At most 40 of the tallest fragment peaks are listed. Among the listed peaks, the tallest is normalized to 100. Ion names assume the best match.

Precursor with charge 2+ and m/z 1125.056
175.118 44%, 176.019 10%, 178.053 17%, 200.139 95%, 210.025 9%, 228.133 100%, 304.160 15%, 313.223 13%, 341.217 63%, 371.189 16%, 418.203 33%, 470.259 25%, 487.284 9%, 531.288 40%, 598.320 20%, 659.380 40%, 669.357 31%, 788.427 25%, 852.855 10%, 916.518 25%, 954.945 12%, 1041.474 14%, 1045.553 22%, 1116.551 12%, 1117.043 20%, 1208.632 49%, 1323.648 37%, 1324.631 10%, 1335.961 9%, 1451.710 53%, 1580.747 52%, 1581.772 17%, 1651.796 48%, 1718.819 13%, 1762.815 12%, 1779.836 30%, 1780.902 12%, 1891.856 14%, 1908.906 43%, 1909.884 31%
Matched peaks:
175.118 y1 +R
304.160 y2 +E
418.203 y3 +N
531.288 y4 +L
659.380 y5 +K
788.427 y6 +E
916.518 y7 +K
1045.553 y8 +E
1208.632 y9 +Y
1323.648 y10 +D
1451.710 y11 +Q
1580.747 y12 +E
1651.796 y13 +A
1779.836 y14 +Q
1908.906 y15 +E
954.945 y15²⁺
228.133 b2 +NL
341.217 b3 +I
470.259 b4 +E
598.320 b5 +Q
669.357 b6 +A
1041.474 b9 +EQD
1718.819 b14
1762.815 y14-NH3
1891.856 y15-NH3
200.139 a2
313.223 a3
1116.551 p-NH3²⁺
371.189 int(IEQ)
1117.043 p-NH3²⁺ M+1
Ranking:
* NLIEQAEQDYEKEKLNER: confident, 99%
Modified residues: none; Molecular formula: C95H153N27O36; Calculated monoisotopic mass: 2248.0972 Da; Share of listed intensity explained: 88%; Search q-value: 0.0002; Observed mass: 2248.097 Da; Order not fixed by the main ion series: N1-L2

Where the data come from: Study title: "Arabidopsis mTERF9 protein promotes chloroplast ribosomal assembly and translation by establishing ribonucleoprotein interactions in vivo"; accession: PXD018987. The sample material stems from Arabidopsis thaliana. The protease used was trypsin. What were the spectra measured on? Q Exactive.